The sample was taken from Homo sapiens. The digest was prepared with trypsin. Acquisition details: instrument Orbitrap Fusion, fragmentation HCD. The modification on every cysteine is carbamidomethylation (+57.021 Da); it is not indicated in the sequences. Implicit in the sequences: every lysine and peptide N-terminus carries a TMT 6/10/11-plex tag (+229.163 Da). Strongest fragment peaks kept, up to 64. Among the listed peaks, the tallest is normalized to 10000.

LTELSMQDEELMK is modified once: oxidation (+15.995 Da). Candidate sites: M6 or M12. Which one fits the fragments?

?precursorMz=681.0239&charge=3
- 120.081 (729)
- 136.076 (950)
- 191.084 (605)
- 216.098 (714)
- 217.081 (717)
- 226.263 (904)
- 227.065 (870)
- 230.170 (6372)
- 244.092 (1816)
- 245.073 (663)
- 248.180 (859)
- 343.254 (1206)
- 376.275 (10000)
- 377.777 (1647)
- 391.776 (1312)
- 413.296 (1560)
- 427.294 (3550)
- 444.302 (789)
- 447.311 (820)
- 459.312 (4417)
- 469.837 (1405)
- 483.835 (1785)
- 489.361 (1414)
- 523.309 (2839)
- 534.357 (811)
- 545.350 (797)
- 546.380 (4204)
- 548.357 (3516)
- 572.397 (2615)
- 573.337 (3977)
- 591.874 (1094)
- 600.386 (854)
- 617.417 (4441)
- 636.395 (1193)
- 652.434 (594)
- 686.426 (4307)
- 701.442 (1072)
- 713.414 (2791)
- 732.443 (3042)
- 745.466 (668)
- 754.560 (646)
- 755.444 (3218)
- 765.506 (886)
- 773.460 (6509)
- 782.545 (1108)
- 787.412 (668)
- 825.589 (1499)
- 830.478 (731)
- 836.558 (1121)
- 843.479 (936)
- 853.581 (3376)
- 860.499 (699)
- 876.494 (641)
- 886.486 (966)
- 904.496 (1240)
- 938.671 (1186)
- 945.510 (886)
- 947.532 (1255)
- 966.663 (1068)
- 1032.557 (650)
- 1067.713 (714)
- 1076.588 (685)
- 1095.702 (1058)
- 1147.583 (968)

LTELSMQDEELM[+15.9949]K, modified at M12. When tested against y2 at 523.309, y3 at 636.395 and b6 at 904.496, the placement at M12 holds and the placement at M6 does not.

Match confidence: 0.99
Matched peaks: 230.17 -> tag ion | 343.25 -> b1 | 376.28 -> y1 | 444.30 -> b2 | 459.31 -> y2-CH4SO | 523.31 -> y2 | 545.35 -> a3 | 572.40 -> y3-CH4SO | 573.34 -> b3 | 636.40 -> y3 | 686.43 -> b4 | 701.44 -> y4-CH4SO | 745.47 -> a5 | 755.44 -> b5-H2O | 773.46 -> b5 | 830.48 -> y5-CH4SO | 886.49 -> b6-H2O | 904.50 -> b6 | 945.51 -> y6-CH4SO | 1032.56 -> b7 | 1147.58 -> b8